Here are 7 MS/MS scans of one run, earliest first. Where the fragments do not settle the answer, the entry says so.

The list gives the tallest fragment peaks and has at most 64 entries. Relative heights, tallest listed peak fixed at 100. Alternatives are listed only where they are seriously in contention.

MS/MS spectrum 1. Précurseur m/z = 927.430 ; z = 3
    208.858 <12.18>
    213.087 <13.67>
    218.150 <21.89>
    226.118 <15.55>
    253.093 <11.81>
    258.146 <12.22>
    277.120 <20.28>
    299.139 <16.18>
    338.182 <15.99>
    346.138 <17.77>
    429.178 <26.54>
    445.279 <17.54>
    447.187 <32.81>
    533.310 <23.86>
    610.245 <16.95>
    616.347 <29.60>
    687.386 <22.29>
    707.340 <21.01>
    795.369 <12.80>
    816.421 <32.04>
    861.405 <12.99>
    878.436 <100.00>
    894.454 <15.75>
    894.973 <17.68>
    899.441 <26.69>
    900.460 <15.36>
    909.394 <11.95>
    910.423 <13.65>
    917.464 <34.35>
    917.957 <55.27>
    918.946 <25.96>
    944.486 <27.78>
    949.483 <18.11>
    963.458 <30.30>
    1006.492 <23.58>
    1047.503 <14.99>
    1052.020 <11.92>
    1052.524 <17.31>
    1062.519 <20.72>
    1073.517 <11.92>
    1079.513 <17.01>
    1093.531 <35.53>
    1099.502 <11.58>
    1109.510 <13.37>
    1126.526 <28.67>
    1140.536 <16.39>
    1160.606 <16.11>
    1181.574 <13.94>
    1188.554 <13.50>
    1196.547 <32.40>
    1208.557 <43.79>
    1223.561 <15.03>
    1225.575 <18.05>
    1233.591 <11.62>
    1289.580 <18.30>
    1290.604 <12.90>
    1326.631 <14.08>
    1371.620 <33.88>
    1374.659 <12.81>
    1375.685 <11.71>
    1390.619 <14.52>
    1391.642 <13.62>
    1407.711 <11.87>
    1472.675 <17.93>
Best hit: YKLQYSDNGATFTYYM(ox)EAGQNVAK at M+2 (prob. 0.85)
Measured neutral mass: 2779.268 Da (M+2 peak)
Residues the ladder does not order: Y1-Q4, Y5-A10, T11-F12, G19-V22, A23-K24
Explained peaks: {"y2+ +AK": 218.150, "y6+": 616.347, "y7+ +A": 687.386, "y8+ +E": 816.421, "y9+ +M(ox)": 963.458, "y10+ +Y": 1126.526, "y11+ +Y": 1289.580, "y12+ +T": 1390.619, "b4+": 533.310, "b10+": 1140.536, "y10-CH4SO+": 1062.519, "y10-NH3+": 1109.510, "y12-CH4SO+": 1326.631, "b11-H2O+": 1223.561, "b12-NH3+": 1371.620, "b13-NH3+": 1472.675}

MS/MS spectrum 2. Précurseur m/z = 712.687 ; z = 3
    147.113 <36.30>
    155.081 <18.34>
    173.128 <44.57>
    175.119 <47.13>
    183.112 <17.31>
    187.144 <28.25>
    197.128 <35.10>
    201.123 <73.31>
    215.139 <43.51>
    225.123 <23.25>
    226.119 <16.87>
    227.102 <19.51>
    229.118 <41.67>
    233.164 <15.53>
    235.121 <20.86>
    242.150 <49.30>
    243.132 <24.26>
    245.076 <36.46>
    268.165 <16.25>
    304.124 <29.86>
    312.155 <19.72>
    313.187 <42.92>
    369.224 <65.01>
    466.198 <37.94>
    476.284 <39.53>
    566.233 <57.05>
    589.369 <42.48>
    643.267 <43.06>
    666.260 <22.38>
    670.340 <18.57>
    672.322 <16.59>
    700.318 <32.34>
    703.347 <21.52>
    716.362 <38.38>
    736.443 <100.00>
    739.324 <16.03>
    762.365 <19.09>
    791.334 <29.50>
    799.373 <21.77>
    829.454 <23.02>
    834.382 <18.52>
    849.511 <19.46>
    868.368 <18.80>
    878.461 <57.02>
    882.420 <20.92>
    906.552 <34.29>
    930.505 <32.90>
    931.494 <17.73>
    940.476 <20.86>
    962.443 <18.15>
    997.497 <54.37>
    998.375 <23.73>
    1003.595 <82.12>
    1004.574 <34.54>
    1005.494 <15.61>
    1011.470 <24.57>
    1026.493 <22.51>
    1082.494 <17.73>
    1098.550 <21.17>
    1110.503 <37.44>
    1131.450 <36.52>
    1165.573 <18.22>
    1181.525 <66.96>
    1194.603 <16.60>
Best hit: GGVDHPHVGC(cam)DPGIFITTVR at M+2 (prob. 0.99)
Measured neutral mass: 2135.039 Da (M+2 peak)
Residues the ladder does not order: G1-H5, P6-H7, G9-D11, T17-V19
Explained peaks: {"y1+ +R": 175.119, "y4+ +TTV": 476.284, "y5+ +I": 589.369, "y6+ +F": 736.443, "y7+ +I": 849.511, "y8+ +G": 906.552, "y9+ +P": 1003.595, "b5+": 466.198, "b7+ +PH": 700.318, "b8+ +V": 799.373, "b11+ +GC(cam)D": 1131.450, "b11++": 566.233, "b13++ +PG": 643.267, "a7+": 672.322, "int. PGI": 268.165}

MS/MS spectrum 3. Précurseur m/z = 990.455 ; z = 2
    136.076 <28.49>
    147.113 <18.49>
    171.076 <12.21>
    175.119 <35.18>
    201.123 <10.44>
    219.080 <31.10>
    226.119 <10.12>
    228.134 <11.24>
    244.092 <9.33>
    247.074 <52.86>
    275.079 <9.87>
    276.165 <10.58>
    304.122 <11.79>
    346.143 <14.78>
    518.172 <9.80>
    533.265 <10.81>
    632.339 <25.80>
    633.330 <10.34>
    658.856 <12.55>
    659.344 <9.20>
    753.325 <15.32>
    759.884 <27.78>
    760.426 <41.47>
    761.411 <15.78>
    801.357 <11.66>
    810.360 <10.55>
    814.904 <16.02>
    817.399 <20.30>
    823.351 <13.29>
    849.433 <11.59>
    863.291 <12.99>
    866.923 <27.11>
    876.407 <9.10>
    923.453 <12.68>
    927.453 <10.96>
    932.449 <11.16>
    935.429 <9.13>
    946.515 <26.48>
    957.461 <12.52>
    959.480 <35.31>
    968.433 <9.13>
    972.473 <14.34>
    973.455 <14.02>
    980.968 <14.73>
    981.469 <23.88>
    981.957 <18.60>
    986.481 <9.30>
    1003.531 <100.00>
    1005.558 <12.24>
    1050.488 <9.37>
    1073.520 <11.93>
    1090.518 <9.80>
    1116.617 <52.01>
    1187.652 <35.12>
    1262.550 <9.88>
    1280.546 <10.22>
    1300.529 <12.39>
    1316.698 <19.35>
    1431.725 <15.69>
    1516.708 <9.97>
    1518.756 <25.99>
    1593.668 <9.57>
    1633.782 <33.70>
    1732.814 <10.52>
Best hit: DMVDSDEALGWKNEITR at M+1 (prob. 0.90)
Measured neutral mass: 1978.895 Da (M+1 peak)
Residues the ladder does not order: N13-I15
Explained peaks: {"y1+ +R": 175.119, "y2+ +T": 276.165, "y5+ +NEI": 632.339, "y6+ +K": 760.426, "y7+ +W": 946.515, "y8+ +G": 1003.531, "y9+ +L": 1116.617, "y10+ +A": 1187.652, "y11+ +E": 1316.698, "y11++": 658.856, "y12+ +D": 1431.725, "y13+ +S": 1518.756, "y13++": 759.884, "y14+ +D": 1633.782, "y14++": 817.399, "y15++ +V": 866.923, "y16++ +M": 932.449, "b2+ +DM": 247.074, "b3+ +V": 346.143, "y16-H2O++": 923.453, "a2+": 219.080, "parent-H2O++": 980.968, "int. NE": 244.092, "parent-H2O++ 13C": 981.469}

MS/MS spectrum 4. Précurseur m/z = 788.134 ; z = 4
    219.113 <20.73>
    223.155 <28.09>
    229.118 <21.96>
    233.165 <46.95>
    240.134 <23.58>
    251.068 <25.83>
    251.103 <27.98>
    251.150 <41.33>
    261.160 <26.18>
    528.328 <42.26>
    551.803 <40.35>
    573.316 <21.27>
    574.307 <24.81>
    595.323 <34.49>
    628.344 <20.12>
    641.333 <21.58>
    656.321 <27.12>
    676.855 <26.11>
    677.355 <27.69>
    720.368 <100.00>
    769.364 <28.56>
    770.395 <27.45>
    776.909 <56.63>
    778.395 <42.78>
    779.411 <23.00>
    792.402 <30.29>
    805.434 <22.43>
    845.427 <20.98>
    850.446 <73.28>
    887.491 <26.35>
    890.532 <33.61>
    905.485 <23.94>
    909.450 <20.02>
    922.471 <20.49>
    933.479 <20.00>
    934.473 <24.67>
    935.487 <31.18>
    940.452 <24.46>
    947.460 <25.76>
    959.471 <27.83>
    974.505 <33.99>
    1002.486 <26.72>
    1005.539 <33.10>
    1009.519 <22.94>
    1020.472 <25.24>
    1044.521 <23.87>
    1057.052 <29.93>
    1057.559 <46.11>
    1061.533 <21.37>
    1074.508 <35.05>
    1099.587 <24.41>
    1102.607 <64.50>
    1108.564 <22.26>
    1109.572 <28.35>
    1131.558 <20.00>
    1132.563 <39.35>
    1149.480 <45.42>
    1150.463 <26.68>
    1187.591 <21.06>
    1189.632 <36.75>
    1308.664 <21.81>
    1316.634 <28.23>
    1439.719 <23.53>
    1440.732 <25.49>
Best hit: LDSQNNQGYEWLFISYSPDFSKPQRK at M+2 (prob. 0.50); or LDSQN(deam)NQGYEWLFISYSPDFSKPQRK at M+1 (prob. 0.15); or LDSQNN(deam)QGYEWLFISYSPDFSKPQRK at M+1 (prob. 0.15)
Either deamidation, or the instrument picked a heavier isotope.
Measured neutral mass: 3148.507 Da (M+2 peak)
Explained peaks for the leading candidate: {"y4+": 528.328, "y7+ +FSK": 890.532, "y8+ +D": 1005.539, "y9+ +P": 1102.607, "y9++": 551.803, "y10+ +S": 1189.632, "y10++": 595.323, "y11++ +Y": 676.855, "y12+ +S": 1439.719, "y12++": 720.368, "y13++ +I": 776.909, "y14++ +F": 850.446, "b2+ +LD": 229.118, "b10+": 1149.480, "y11++ 13C": 677.355, "y12+ 13C": 1440.732}

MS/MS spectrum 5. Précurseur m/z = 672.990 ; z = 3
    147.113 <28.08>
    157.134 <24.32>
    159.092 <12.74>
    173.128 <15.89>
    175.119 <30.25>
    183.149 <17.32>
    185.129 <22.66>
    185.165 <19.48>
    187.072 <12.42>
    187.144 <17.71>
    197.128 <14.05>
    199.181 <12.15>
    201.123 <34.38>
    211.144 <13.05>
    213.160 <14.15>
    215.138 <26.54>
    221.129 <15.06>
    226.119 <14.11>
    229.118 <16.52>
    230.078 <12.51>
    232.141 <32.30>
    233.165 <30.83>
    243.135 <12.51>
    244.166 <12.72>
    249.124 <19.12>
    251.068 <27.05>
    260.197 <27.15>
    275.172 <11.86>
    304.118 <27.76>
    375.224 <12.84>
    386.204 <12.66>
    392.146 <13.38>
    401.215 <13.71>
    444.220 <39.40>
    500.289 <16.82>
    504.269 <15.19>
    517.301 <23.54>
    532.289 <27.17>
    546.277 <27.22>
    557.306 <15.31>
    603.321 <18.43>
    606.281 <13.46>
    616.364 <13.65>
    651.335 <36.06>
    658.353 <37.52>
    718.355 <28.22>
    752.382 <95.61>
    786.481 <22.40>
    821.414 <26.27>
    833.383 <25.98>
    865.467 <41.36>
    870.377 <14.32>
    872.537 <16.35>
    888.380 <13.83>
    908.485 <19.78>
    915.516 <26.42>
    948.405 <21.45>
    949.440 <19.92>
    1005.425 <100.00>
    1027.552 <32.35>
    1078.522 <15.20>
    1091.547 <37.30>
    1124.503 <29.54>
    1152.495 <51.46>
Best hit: RLFDADDDGFITFEDLK (prob. 0.99)
Measured neutral mass: 2015.948 Da
Residues the ladder does not order: R1-D4
Explained peaks: {"y1+ +K": 147.113, "y2+ +L": 260.197, "y3+ +D": 375.224, "y4+ +E": 504.269, "y5+ +F": 651.335, "y6+ +T": 752.382, "y7+ +I": 865.467, "b4+": 532.289, "b5+ +A": 603.321, "b6+ +D": 718.355, "b7+ +D": 833.383, "b8+ +D": 948.405, "b9+ +G": 1005.425, "b10+ +F": 1152.495, "b15-H2O++": 870.377, "a10+": 1124.503, "int. FED": 392.146}

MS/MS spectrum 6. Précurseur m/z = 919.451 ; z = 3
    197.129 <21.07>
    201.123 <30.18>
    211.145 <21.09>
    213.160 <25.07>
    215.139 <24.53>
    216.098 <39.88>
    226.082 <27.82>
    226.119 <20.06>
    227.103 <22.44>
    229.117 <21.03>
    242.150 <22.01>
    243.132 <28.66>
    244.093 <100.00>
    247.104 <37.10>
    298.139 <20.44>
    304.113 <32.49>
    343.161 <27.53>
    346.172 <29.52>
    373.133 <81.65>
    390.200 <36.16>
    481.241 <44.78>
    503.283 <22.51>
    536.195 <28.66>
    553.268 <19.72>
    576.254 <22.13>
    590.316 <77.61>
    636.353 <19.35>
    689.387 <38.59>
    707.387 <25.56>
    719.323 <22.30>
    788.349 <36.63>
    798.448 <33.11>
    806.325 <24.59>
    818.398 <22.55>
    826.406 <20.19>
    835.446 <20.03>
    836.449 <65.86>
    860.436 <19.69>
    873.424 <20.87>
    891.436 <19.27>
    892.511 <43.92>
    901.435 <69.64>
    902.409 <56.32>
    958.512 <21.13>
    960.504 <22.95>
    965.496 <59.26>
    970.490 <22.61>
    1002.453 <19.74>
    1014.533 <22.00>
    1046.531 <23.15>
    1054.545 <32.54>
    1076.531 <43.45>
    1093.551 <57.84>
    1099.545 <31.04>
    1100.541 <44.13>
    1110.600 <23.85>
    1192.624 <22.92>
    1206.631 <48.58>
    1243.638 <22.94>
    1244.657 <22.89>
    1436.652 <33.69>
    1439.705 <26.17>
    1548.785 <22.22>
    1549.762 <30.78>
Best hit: NEEYLSTLEKN(deam)DIIQEFVSLNEK (prob. 0.85)
Measured neutral mass: 2755.331 Da
Residues the ladder does not order: N1-E2, S6-T7, L8-K10, N11-D12, N21-K23
Explained peaks: {"y3+ +NEK": 390.200, "y4+ +L": 503.283, "y5+ +S": 590.316, "y6+ +V": 689.387, "y7+ +F": 836.449, "y8+ +E": 965.496, "y9+ +Q": 1093.551, "y10+ +I": 1206.631, "y13+ +N(deam)DI": 1549.762, "y16++ +LEK": 960.504, "y18++ +ST": 1054.545, "y20++ +YL": 1192.624, "b2+ +NE": 244.093, "b3+ +E": 373.133, "b4+ +Y": 536.195, "b12++": 719.323, "y9-NH3+": 1076.531, "b2-H2O+": 226.082, "a2+": 216.098, "int. TL-H2O": 197.129, "int. LS": 201.123, "int. TL": 215.139, "int. DI": 229.117, "int. IQ": 242.150, "int. LE": 243.132}

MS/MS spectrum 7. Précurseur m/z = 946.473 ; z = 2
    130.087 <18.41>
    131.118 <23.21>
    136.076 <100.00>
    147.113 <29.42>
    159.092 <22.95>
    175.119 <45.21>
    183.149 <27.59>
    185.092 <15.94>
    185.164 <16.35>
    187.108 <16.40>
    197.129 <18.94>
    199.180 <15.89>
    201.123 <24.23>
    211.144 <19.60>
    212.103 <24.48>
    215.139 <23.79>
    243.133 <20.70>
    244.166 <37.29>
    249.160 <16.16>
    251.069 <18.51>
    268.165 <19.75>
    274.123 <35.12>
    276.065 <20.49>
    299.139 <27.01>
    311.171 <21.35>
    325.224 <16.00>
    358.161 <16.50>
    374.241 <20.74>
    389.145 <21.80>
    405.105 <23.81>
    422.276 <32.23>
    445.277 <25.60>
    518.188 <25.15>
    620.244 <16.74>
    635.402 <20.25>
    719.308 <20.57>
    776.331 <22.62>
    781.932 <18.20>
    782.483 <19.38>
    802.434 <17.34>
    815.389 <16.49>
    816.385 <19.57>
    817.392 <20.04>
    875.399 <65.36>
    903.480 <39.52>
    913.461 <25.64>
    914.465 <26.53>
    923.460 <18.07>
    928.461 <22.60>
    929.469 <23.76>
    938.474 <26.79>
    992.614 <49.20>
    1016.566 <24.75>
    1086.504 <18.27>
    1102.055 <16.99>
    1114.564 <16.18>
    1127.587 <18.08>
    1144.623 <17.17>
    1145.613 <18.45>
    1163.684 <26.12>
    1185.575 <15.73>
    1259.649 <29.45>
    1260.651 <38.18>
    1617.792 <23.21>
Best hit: LC(cam)DELDQLTDELANLK at M+2 (prob. 0.85)
Measured neutral mass: 1890.931 Da (M+2 peak)
Residues the ladder does not order: L1-C2, D3-E4, D10-L12, N14-L15
Explained peaks: {"y1+ +K": 147.113, "y3+ +NL": 374.241, "y4+ +A": 445.277, "y7+ +DEL": 802.434, "y8+ +T": 903.480, "y9+ +L": 1016.566, "y10+ +Q": 1144.623, "y11+ +D": 1259.649, "b2+ +LC(cam)": 274.123, "b4+ +DE": 518.188, "y1-NH3+": 130.087, "y10-NH3+": 1127.587, "int. DEL": 358.161, "int. C(cam)DE": 405.105, "y11+ 13C": 1260.651}

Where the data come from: The sample was prepared from Pocillopora acuta. Pools of 10 larvae extracted with TFA and neutralised with Tris, reduced (TCEP), alkylated (chloroacetamide), trypsin-digested and C18-desalted. NanoLC on CSH C18 with a 45 min gradient, Q Exactive HF, positive ESI, Top20 DDA. Sample conditions: material: whole larvae (pool of 10); time: stage 4 settler. Protease used: trypsin. Instrument and fragmentation method: Q Exactive HF, HCD.